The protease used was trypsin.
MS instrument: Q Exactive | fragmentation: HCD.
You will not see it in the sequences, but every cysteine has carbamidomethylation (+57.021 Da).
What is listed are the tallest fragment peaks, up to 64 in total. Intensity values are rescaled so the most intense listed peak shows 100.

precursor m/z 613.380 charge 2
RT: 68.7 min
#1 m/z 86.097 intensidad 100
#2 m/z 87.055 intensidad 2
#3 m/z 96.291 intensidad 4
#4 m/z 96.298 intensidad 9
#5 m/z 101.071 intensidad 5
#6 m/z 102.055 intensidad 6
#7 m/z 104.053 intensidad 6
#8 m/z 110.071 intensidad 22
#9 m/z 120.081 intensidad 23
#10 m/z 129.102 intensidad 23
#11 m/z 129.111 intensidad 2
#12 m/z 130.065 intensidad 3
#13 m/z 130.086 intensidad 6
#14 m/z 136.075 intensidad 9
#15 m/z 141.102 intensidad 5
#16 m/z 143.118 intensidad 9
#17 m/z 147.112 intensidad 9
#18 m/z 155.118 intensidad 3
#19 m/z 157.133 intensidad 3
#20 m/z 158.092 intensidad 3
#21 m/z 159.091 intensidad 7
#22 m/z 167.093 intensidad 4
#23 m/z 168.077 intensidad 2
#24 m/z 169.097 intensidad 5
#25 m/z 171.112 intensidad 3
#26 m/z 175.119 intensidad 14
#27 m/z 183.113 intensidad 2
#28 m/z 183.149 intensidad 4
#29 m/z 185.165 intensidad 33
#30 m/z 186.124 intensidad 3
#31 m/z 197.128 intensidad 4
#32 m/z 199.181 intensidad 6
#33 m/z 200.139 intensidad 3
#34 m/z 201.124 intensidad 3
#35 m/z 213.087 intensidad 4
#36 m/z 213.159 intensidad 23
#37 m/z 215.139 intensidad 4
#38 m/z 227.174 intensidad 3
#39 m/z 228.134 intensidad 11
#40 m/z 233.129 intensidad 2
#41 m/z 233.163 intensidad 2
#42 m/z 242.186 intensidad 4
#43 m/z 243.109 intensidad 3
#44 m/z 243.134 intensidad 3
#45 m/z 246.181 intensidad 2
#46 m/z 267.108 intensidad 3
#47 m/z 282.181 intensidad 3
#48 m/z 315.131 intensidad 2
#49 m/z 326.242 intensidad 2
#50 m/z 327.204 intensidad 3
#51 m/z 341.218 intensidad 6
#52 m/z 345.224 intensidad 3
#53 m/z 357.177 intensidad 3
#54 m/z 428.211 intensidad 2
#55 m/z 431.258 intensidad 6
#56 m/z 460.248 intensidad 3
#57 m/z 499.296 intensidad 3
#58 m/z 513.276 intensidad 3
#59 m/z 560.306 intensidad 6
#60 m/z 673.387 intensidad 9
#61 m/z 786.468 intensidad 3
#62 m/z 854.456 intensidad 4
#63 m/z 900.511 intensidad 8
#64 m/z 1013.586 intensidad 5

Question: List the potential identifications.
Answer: VLINLLENAVK
Posterior probability: 0.99

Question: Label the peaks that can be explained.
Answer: 86.097 imm(L/I), 87.055 imm(N), 102.055 imm(E), 129.102 y(1)-H2O, 130.086 y(1)-NH3, 143.118 int. AV-CO, 147.112 y(1), 171.112 int. AV, 185.165 a(2), 199.181 int. LI-CO, 200.139 int. IN-CO, 213.159 b(2), 215.139 int. LE-CO, 227.174 int. LI, 228.134 int. IN, 243.134 int. LE, 246.181 y(2), 315.131 int. ENA, 326.242 b(3), 341.218 int. LIN, 357.177 int. LEN, 428.211 int. LENA, 431.258 y(4), 560.306 y(5), 673.387 y(6), 786.468 y(7), 900.511 y(8), 1013.586 y(9)

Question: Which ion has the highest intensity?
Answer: Peak m/z 86.097 -> imm(L/I): the immonium ion of leucine or isoleucine.

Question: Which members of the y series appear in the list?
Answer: y1, y2, y4, y5, y6, y7, y8 and y9.